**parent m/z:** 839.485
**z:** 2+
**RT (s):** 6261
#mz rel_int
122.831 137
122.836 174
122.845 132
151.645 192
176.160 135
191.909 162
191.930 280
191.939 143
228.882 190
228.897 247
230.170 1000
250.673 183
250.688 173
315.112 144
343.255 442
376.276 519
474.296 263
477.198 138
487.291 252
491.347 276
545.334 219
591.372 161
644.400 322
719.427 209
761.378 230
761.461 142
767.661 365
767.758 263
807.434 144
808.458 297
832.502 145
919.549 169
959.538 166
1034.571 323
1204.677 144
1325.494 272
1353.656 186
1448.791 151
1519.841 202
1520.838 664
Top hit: (+229.16)-IMAVSLDQSQK(+229.16), 99%
Modified residues: a TMT 6/10/11-plex tag on the N-terminus and a TMT 6/10/11-plex tag on K11 | Theoretical neutral mass: 1676.9537 Da | Bonds covered: 7 of 10 | Protein's organism: Lacticaseibacillus rhamnosus
Interpreted peaks: cleaved tag = 230.170; b1 = 343.255; y1 = 376.276; b2 = 474.296; b3 = 545.334; y3 = 591.372; b4 = 644.400; y4 = 719.427; b7 = 959.538; y7 = 1034.571; y9 = 1204.677

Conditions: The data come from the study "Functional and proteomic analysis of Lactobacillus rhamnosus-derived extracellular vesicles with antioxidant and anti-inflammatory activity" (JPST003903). organism=Lacticaseibacillus rhamnosus. Vesicles lysed in 8 M urea, reduced with DTT, alkylated with iodoacetamide, trypsin digested, C18 desalted, TMT 6-plex labelled and pooled; nano-LC on PepMap C18 50 cm, 180 min gradient, Orbitrap Exploris 480. Conditions of this sample: strain: BS-Pro-8 (KCTC 15876BP); material: bacterial vesicles (extracellular vesicles and cell-derived vesicles, pooled); method: TMT 6-plex, nano-LC C18, Orbitrap Exploris 480; tmt channels: extracellular vesicles and cell-derived vesicles. Proteins were digested with trypsin. These are HCD spectra.